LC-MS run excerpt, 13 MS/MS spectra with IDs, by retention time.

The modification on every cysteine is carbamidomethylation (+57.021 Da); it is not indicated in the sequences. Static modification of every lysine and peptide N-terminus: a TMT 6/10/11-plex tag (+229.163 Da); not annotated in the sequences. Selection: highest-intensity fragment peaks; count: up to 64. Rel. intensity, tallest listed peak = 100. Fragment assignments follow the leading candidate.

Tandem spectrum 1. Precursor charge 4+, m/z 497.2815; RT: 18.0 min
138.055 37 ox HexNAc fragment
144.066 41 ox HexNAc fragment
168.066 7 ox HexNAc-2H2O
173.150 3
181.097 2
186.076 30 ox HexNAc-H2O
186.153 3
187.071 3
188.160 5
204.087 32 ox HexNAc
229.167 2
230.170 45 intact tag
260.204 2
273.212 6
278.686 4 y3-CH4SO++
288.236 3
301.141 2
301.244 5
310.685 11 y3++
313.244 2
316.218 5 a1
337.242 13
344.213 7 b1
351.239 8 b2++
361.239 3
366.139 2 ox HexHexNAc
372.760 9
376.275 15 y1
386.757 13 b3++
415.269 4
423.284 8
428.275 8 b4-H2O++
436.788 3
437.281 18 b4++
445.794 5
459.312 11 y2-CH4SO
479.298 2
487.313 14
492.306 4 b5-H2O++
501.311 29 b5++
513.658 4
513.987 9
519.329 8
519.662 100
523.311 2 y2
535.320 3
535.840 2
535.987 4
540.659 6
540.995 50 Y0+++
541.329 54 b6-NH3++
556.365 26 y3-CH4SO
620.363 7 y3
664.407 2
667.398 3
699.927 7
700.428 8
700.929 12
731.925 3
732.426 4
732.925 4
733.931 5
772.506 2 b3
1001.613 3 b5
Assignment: NKAT(O-HexNAc1Hex1)QPM(ox)K, 90%
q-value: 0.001; Protein match: Inactive C-alpha-formylglycine-generating enzyme 2 (SUMF2, Q8NBJ7); Protein positions: 106-113

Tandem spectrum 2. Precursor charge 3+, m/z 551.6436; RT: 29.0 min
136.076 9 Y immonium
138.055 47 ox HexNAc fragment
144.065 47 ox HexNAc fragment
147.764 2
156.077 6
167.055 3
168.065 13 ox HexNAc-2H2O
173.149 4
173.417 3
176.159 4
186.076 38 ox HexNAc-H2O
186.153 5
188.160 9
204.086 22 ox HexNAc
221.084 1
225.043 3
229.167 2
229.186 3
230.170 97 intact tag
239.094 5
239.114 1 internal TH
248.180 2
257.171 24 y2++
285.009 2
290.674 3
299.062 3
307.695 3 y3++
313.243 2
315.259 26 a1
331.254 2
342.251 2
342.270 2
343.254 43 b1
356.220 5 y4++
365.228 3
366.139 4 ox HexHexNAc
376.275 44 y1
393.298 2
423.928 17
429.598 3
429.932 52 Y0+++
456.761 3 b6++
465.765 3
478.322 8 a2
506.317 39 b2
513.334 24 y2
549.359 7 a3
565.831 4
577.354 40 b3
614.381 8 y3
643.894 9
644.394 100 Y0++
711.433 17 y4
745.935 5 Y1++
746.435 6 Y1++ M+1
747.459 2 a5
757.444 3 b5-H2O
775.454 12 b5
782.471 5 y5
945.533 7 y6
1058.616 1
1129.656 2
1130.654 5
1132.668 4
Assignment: LYAPT(O-HexNAc1Hex1)HK, 90%
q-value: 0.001; Protein match: Golgi integral membrane protein 4 (GOLIM4, O00461); Protein positions: 304-310

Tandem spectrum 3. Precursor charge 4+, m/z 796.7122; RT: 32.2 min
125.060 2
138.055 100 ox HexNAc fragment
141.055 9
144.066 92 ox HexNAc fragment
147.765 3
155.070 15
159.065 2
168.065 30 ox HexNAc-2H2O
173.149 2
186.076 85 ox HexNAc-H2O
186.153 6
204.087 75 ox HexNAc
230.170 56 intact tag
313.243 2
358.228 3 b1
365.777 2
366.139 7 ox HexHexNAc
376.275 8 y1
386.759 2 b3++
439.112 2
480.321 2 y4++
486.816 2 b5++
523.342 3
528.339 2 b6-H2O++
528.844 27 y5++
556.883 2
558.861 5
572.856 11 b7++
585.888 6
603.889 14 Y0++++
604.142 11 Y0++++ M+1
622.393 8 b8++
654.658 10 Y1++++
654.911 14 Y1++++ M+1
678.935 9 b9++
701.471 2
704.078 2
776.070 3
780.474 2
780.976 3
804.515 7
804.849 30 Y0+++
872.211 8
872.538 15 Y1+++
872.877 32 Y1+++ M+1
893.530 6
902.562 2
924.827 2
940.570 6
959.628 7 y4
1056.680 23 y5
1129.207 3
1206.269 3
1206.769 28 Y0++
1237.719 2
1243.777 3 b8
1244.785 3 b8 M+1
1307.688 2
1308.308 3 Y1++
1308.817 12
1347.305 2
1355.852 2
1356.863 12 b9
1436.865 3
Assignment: QKGVTTAVIPPKEK, carrying O-linked sugar of composition HexNAc3Hex1 (+771.291 Da) at an undetermined site, 90%

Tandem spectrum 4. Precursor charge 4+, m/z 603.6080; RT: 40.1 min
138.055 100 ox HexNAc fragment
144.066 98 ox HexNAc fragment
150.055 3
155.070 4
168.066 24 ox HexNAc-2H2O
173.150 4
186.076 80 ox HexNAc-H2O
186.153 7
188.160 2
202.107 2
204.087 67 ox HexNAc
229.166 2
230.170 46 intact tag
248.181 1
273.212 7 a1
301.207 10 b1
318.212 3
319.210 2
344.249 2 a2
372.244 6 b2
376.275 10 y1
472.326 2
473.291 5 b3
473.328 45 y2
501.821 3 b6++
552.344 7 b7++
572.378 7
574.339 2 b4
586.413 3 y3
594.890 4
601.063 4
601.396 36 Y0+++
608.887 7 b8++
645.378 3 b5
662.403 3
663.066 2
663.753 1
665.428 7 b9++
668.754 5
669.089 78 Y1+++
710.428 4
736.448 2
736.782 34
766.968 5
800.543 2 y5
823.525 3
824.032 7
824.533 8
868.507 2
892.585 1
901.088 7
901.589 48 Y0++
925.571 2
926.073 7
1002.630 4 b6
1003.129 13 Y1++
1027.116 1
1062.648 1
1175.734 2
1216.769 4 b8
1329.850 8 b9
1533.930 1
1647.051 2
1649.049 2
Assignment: AATTAKTLIPK plus O-linked sugar of composition HexNAc3 (+609.238 Da), site not determined, 90%

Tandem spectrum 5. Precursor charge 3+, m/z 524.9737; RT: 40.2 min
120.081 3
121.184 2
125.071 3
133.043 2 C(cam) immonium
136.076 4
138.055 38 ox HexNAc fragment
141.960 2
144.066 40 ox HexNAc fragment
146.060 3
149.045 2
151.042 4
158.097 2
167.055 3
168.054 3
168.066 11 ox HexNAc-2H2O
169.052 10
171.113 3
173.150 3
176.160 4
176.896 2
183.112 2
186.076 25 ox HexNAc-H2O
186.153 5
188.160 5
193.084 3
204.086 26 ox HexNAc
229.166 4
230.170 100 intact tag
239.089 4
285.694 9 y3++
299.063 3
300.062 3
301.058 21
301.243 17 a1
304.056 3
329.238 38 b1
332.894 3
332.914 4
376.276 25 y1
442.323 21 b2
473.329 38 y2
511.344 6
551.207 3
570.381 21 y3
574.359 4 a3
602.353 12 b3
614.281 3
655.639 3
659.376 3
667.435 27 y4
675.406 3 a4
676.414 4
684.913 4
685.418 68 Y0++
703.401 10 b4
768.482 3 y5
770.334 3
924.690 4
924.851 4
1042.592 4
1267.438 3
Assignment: VLCT(O-HexNAc1)PPPK, 90%
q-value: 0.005; Protein match: Membrane cofactor protein (CD46, P15529); Protein positions: 160-167

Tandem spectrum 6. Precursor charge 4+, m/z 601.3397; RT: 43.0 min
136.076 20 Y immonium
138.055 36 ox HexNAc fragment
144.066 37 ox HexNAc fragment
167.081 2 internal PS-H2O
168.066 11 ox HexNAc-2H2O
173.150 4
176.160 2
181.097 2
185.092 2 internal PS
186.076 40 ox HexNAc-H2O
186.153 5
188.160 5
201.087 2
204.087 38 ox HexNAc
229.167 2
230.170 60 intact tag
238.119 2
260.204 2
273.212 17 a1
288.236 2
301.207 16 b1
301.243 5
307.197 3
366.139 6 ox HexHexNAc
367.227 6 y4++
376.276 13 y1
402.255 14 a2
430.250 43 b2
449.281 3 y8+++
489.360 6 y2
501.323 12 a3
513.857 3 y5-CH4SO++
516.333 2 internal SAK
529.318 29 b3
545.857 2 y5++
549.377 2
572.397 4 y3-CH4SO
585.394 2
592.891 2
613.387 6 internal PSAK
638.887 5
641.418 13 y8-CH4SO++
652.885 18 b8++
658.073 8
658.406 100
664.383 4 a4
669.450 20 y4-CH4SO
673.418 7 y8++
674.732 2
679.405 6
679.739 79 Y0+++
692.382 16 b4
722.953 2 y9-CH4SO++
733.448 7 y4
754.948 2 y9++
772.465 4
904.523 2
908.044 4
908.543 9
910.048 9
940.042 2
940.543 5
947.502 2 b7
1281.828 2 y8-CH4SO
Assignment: AEVYPS(O-HexNAc1Hex1)AKPM(ox)IK, 90%
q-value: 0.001; Protein match: Golgi integral membrane protein 4 (GOLIM4, O00461); Protein positions: 391-402

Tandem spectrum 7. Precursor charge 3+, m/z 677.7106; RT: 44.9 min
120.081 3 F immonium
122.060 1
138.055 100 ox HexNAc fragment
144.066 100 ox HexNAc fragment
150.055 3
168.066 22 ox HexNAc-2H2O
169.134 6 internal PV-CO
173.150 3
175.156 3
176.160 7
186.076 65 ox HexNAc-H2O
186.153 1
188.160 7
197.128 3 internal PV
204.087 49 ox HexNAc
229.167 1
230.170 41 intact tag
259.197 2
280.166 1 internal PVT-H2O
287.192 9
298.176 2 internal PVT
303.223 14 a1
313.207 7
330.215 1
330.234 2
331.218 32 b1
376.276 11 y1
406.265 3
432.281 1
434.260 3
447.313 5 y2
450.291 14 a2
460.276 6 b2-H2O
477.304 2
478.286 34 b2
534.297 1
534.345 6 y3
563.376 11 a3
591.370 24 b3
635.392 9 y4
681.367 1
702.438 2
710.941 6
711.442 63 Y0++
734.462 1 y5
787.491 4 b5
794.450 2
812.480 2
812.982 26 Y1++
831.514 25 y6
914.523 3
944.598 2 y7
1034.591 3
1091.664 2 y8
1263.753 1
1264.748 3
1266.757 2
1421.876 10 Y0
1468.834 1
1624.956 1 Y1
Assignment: TFIPVTSAK with O-linked sugar of composition HexNAc3 (+609.238 Da) (unlocalised), 90%

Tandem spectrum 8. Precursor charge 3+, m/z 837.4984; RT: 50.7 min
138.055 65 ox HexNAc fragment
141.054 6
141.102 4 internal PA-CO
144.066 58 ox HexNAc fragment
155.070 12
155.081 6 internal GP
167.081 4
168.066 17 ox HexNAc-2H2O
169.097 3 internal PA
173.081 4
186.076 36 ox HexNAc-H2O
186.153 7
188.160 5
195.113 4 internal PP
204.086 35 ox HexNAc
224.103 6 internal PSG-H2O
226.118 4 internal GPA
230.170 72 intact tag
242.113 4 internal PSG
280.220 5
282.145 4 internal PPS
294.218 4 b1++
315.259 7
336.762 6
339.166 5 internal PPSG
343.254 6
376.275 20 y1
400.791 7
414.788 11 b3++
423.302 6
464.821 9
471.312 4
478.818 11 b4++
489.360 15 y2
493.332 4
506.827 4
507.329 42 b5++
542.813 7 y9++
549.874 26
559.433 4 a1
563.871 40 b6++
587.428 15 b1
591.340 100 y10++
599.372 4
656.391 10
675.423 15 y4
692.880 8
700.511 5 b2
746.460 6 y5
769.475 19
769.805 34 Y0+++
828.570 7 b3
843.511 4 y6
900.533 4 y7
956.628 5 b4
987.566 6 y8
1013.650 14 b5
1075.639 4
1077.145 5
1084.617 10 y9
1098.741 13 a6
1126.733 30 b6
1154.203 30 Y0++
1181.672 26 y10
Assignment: KLQQGIPPS(O-HexNAc1)GPAGELK, 90%
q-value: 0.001; Protein match: Nucleobindin-2 (NUCB2, P80303); Protein positions: 400-415

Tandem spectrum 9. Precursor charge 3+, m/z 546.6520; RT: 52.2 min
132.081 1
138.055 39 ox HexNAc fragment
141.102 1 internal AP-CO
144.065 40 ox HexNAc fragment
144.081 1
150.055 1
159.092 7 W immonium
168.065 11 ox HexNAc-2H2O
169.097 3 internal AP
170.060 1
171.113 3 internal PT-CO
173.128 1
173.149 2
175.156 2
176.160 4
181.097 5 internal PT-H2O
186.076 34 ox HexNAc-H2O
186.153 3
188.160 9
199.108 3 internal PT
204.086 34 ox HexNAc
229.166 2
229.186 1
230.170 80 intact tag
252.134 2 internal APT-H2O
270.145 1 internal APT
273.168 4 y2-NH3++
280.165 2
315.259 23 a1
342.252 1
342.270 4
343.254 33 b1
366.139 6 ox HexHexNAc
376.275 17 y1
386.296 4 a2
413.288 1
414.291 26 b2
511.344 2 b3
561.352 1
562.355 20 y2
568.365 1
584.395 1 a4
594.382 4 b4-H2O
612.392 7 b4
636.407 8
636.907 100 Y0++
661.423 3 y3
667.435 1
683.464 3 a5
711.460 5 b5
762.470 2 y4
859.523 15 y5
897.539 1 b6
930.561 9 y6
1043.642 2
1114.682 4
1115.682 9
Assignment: IAPT(O-HexNAc1Hex1)VWK, 90%
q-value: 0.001; Protein match: Sulfhydryl oxidase 1 (QSOX1, O00391); Protein positions: 286-292

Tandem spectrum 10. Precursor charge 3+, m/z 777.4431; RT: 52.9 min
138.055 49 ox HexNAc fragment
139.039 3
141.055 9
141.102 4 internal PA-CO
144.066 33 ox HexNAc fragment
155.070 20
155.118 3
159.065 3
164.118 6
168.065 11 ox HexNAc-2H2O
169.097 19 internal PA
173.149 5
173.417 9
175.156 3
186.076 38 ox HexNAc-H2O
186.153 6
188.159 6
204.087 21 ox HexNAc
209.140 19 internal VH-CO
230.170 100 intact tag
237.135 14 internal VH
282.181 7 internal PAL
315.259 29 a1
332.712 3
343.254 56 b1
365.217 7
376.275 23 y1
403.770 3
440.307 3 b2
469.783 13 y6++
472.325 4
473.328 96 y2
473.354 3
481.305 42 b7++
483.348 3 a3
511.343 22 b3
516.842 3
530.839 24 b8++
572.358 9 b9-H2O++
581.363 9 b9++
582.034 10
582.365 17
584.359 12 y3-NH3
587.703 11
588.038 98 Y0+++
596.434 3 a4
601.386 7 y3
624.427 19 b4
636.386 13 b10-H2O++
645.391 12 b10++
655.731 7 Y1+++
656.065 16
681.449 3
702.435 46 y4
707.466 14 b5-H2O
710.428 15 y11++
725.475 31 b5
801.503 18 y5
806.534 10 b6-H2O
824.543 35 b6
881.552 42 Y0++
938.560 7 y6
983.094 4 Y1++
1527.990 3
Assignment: LPALTVHVTQPK with O-linked sugar of composition HexNAc2Hex1 (+568.212 Da); the site is not settled, 90%

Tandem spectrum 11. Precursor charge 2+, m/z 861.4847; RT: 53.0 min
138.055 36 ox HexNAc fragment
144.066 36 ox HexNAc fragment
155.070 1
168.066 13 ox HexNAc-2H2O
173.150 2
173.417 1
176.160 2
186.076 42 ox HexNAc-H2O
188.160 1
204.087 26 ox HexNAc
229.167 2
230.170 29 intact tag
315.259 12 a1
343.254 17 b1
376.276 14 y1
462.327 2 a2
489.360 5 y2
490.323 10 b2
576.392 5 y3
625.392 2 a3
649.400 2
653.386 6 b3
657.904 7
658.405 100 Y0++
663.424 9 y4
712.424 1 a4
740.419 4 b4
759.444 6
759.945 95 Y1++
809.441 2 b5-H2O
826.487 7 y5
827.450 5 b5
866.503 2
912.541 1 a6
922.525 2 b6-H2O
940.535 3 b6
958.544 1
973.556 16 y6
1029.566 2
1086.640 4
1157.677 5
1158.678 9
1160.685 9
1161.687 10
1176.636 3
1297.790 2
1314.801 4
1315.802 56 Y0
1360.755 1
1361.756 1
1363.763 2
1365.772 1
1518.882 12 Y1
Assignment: IFYSSIK and O-linked sugar of composition HexNAc2 (+406.159 Da), position not fixed by the fragments, 90%

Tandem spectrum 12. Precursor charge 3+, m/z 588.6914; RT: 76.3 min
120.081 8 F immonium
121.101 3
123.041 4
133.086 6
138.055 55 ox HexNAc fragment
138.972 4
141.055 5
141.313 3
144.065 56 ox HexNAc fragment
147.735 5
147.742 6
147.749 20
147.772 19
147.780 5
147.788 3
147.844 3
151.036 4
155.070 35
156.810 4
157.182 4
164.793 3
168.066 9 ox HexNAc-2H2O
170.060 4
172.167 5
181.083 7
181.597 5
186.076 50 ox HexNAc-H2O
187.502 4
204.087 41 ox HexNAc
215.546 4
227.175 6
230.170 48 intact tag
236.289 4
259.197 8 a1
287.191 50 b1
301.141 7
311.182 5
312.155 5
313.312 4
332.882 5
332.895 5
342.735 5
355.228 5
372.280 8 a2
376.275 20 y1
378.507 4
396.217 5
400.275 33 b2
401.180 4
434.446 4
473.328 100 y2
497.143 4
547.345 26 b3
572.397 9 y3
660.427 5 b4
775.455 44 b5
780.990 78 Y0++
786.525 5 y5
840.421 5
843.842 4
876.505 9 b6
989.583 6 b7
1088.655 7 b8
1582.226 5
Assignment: GIFLDT(O-HexNAc1)IVPK, 90%
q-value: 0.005; Protein match: Bone morphogenetic protein 1 (BMP1, P13497); Protein positions: 280-289

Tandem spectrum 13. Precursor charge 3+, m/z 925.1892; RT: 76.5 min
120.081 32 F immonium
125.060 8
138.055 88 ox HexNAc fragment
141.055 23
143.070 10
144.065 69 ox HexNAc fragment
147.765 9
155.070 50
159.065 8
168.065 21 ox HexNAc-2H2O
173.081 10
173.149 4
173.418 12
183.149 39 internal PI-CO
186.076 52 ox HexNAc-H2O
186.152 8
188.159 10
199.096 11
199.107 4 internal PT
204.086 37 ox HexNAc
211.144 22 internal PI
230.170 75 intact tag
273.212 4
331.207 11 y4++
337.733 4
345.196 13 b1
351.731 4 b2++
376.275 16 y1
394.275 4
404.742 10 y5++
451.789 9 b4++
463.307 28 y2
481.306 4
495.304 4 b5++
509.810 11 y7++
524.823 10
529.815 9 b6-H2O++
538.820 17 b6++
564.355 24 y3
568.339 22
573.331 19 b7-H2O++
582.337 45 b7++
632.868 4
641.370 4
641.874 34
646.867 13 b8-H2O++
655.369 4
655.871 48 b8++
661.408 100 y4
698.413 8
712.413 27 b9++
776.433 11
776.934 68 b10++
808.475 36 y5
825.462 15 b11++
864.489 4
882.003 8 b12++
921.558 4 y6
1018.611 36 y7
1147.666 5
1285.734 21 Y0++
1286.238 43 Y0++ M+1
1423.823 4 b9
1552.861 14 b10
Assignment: DKISSSSFIEPIFPTSK and O-linked sugar of composition HexNAc1 (+203.079 Da), position not fixed by the fragments, 90%

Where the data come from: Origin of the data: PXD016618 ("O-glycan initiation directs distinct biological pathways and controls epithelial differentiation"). The biological material was derived from Homo sapiens. Recorded for this sample: run type: fraction series; strain: HaCaT; material: keratinocyte cell line; extract: Jacalin lectin enriched desialylated O-glycopeptides; method: TMT10plex, Orbitrap Fusion, HCD/ETD; mixed conditions: wild type, GALNT1 knockout, GALNT2 knockout, GALNT3 knockout (three clones each); fraction: high pH fraction 7. Enzyme: trypsin.